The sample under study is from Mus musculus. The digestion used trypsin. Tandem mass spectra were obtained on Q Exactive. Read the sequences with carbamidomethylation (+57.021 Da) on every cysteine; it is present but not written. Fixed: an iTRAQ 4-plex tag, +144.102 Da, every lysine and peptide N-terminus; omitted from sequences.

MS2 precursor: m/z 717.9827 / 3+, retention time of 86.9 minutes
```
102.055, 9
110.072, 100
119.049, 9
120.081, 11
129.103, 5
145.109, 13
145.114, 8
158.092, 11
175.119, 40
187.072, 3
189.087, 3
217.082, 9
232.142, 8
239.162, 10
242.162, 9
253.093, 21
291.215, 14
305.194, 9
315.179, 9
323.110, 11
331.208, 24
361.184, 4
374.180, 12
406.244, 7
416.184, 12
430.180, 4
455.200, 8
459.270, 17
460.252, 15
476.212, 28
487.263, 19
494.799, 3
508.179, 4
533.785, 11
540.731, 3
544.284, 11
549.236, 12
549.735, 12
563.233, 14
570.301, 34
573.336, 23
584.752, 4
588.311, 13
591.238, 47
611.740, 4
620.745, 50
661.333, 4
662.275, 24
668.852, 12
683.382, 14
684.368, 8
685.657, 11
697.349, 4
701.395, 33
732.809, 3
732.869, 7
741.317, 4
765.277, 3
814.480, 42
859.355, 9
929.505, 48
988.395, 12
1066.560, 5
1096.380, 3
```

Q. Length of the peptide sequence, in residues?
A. Residues: 18.

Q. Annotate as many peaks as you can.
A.
- 175.119: y1 +R
- 331.208: y3 +GV
- 460.252: y4 +E
- 573.336: y5 +I
- 701.395: y6 +Q
- 814.480: y7 +I
- 929.505: y8 +D
- 1066.560: y9 +H
- 533.785: y9(2+)
- 232.142: b1 +S
- 361.184: b2 +E
- 476.212: b3 +D
- 591.238: b4 +D
- 662.275: b5 +A
- 158.092: y1-17
- 683.382: y6-18
- 684.368: y6-17
- 661.333: y12-98(2+)
- 859.355: b8-98
- 988.395: b9-98
- 563.233: b10-98(2+)
- 620.745: b11-98(2+)
- 741.317: b13-98(2+)
- 187.072: int DA
- 253.093: int HD
- 102.055: imm. E
- 110.072: imm. H
- 145.109: whole tag

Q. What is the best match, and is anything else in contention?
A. SEDDAAS[Phospho]GEHDIQIEGVR (confidence 0.99)

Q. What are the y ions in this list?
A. y1, y3, y4, y5, y6, y7, y8 and y9.

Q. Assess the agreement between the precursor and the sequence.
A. +1.1 ppm, based on a calculated m/z of 717.9819.